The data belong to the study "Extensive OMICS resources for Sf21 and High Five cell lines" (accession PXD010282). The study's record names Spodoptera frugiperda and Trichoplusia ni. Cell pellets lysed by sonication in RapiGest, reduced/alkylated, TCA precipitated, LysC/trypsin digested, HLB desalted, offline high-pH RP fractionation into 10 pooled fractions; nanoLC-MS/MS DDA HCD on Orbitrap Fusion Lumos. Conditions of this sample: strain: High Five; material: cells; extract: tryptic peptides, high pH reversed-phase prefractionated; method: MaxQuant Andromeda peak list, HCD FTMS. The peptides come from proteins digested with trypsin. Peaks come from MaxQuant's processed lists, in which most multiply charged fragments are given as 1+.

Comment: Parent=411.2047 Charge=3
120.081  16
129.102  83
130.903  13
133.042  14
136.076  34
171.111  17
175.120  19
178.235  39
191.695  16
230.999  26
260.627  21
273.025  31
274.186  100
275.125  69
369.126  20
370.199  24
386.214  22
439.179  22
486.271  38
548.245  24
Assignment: HHIC[Carbamidomethyl]PTPDVR
Assignment confidence: high, 99%
Mods: carbamidomethylation on C4
Chemical formula: C52H82N18O15S
Mass error: -0.4 ppm
Explained intensity: 45%
Bond coverage: 5 of 9
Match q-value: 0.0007
Observed mass: 1230.592 Da
Residues whose order the peaks leave open: I3-C4, P5-T6, P7-D8
Interpreted peaks:
Imm-C(cam): 133.042
y1: 175.120
y2: 274.186
b2: 275.125
b3-H2O: 370.199
y4: 486.271
b4: 548.245